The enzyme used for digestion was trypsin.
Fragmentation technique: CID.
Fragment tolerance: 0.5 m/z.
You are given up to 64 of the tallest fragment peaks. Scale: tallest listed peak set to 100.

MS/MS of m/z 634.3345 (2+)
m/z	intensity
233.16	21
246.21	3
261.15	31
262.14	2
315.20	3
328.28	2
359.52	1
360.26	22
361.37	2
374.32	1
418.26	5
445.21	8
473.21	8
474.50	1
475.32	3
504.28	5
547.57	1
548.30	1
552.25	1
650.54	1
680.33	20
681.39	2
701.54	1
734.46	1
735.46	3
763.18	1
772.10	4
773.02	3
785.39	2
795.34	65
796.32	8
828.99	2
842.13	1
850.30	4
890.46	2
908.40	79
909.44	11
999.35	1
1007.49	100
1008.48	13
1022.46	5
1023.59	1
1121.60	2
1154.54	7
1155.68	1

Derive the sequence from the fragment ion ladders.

The precursor has m/z 634.3345 and charge 2+, which gives a neutral mass of 1266.654 Da.

Beginning at water plus a proton (19.018), read the y ions from the C-terminus:
y2 246.21: +227.19 = maybe A + R, or K/Q + V, or L/I + N; order not shown
y4 418.26: +172.05 = maybe A + T, or D + G; order not shown
y6 680.33: +262.07 = maybe D + F, or D + M(+15.99), or M + M, or V + Y; order not shown
y7 795.34: +115.01 = D
y8 908.40: +113.06 = L/I
y9 1007.49: +99.09 = V
y10 1154.54: +147.05 = F
Subtracting the last y ion from MH+: 113.12 = L/I

b series (read from the N-terminus; start 1.007, a proton):
b2 261.15: +260.14 = maybe E + M, or F + L/I, or L/I + M(+15.99), or P + Y; order not shown
b3 360.26: +99.11 = V
b4 473.21: +112.95 = L/I
b6 735.46: +262.25 = maybe D + F, or D + M(+15.99), or M + M, or V + Y; order not shown
b7 850.30: +114.84 = D
b9 1022.46: +172.16 = maybe A + T, or D + G; order not shown
b10 1121.60: +99.14 = V
Gap from the last b ion to MH+ - H2O: 128.05 = K/Q

The complement of y 680.33 lies 147.12 from b 735.46: F

That gives LFVLDFD{172.16}V(K/Q); these steps do not settle the rest. I and L are not distinguished.

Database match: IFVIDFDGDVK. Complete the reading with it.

GD weighs 172.048, for the gap of 172.16.
Whole peptide: calculated 1266.650 Da, measured 1266.654.

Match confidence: 0.99
Peaks accounted for:
1007.49  y9
908.40  y8
795.34  y7
261.15  b2
360.26  b3
233.16  a2
680.33  y6
1008.48  y9 13C
909.44  y8 13C
473.21  b4
796.32  y7 13C
445.21  a4
1154.54  y10
1022.46  b9
504.28  y9^2+
418.26  y4
850.30  b7
735.46  b6
246.21  y2
1121.60  b10
890.46  y8-H2O
361.37  b3 13C
681.39  y6 13C
1155.68  y10 13C
1023.59  b9 13C